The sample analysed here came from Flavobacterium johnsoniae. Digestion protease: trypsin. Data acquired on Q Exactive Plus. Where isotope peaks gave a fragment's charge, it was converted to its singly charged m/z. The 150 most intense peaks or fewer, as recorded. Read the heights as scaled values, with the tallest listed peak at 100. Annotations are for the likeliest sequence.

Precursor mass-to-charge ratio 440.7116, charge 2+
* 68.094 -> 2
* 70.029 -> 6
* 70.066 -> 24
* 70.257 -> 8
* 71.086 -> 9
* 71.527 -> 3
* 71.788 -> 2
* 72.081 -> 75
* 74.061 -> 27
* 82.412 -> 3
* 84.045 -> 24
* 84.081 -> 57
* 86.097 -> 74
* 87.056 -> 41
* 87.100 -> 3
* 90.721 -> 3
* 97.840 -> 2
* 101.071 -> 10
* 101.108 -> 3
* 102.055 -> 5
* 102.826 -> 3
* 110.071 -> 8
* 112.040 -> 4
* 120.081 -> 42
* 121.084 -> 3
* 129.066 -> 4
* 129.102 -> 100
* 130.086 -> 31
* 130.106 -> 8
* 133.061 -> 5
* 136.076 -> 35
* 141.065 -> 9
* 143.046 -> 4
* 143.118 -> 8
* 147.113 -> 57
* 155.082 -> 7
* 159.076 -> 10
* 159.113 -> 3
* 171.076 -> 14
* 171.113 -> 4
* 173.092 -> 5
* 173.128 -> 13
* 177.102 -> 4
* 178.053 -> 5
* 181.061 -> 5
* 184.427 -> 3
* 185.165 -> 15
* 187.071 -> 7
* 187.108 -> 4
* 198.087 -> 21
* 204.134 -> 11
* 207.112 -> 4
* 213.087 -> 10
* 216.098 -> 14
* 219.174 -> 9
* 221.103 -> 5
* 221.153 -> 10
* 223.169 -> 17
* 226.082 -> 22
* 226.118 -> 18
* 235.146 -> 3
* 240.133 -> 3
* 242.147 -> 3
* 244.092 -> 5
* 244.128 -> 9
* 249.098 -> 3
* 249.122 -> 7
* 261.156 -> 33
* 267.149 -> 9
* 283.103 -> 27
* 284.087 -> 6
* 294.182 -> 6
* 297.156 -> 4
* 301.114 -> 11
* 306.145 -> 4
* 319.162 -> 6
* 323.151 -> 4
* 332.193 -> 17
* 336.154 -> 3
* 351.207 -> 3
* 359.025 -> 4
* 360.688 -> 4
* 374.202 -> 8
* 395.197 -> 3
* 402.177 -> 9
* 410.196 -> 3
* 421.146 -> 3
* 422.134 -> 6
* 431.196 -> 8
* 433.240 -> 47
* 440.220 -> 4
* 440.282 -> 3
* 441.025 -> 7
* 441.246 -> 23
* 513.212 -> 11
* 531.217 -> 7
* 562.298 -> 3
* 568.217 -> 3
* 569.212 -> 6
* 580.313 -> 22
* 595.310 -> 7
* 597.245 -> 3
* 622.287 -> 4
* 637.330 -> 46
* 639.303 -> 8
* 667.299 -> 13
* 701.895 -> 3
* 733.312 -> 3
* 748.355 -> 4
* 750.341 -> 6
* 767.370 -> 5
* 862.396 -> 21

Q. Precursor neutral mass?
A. 879.409 Da [(m/z − 1.00728) × 2].

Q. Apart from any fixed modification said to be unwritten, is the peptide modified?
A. Yes. What should be reported: formylation on the N-terminus.

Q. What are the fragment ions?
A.
mz,ion
147.113,y1
261.156,y2
332.193,y3
433.240,y4
580.313,y5
637.330,y6
143.046,b1
244.092,b2
301.114,b3
129.102,y1-H2O
130.086,y1-NH3
244.128,y2-NH3
562.298,y5-H2O
360.688,y7-H2O²⁺
226.082,b2-H2O
283.103,b3-H2O
284.087,b3-NH3
531.217,b5-H2O
216.098,a2
306.145,TGF internal
74.061,Imm-T
84.081,Imm-K-NH3
87.056,Imm-N
101.108,Imm-K
120.081,Imm-F
121.084,Imm-F+i
130.106,y1-H2O+i

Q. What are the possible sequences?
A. [+27.9949]-NTGFTANK (0.85)

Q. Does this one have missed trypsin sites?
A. None.

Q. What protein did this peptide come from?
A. TonB-dependent receptor (BKM63_07250, A0A1J7BVF0), residues 296 to 303 (not unique: other genes encoding it, 1).

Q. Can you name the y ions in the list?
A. y1, y2, y3, y4, y5 and y6.

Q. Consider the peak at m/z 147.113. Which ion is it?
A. mz=147.113; ion=y1; description=the last residue (K), charge 1+